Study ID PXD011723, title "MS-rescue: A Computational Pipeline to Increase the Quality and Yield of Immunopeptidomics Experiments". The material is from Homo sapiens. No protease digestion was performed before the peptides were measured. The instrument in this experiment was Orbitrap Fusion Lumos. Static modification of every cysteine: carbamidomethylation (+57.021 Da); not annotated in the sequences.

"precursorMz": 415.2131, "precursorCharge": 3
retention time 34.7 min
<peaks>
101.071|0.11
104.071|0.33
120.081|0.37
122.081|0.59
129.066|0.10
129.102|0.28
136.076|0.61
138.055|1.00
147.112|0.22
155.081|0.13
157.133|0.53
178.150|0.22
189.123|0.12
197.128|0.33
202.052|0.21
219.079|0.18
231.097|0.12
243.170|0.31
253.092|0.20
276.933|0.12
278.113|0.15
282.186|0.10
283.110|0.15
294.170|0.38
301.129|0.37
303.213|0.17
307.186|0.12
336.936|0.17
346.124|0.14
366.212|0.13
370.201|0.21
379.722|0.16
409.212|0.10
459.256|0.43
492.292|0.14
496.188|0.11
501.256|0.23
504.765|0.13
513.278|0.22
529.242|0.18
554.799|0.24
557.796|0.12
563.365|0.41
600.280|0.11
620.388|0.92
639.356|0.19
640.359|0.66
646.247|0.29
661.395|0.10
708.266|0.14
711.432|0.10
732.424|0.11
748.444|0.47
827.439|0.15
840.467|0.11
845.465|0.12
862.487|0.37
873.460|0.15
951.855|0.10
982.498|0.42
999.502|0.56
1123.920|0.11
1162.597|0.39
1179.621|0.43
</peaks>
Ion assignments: 620.388 y5, 136.076 imm(Y), 748.444 y6, 563.365 y4, 120.081 imm(F), 862.487 y7, 129.102 y1-H2O, 513.278 y8++, 147.112 y1, 219.079 b2, 303.213 y2, 155.081 b2-CH4SO, 504.765 y8-NH3++, 366.212 y6-NH3++, 845.465 y7-NH3, 496.188 b4, 101.071 imm(Q), 282.186 y4++, 409.212 precursor-H2O+++
Suggested sequence: AM[+15.9949]YNQGFIRK
Reliability: 99%
Other contenders: nothing close
Modified residues: oxidation on M2; Molecular formula: C55H86N16O15S; Theoretical neutral mass: 1242.6179 Da; Error: -0.4 ppm; Matched intensity: 31%; Cleavages seen: 7 of 9; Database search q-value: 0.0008; Species: Homo sapiens; Order not fixed by the main ion series: A1-M2, F7-I8